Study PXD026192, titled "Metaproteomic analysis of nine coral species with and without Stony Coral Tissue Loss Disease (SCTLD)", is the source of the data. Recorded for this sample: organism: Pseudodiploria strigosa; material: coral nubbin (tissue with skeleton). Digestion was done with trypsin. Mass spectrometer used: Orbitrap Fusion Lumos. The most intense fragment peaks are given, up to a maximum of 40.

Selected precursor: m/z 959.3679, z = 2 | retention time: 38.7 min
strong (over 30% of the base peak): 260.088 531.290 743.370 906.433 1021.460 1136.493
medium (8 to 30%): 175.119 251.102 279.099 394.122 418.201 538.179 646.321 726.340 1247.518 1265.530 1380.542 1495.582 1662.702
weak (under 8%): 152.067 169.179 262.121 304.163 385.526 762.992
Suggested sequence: SGDYDDEDDYPDLNER
Confidence: almost certain, 99%
Formula: C78H108N20O37 | Precursor mass error: +1.5 ppm | Share of listed intensity explained: 89% | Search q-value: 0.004 | Neutral mass: 1916.721 Da | Specificity: one end was not made by the enzyme | Order not shown by the fragments: S1-D3
Explained peaks: [(743.370, "y6+"), (906.433, "y7+"), (531.290, "y4+"), (260.088, "b3+"), (1021.460, "y8+"), (1136.493, "y9+"), (1265.530, "y10+"), (175.119, "y1+"), (1495.582, "y12+"), (251.102, "internal-DY-CO"), (279.099, "internal-DY"), (726.340, "y6-NH3+"), (418.201, "y3+"), (646.321, "y5+"), (1247.518, "y10-H2O+"), (538.179, "b5+"), (394.122, "internal-DYD"), (304.163, "y2+")]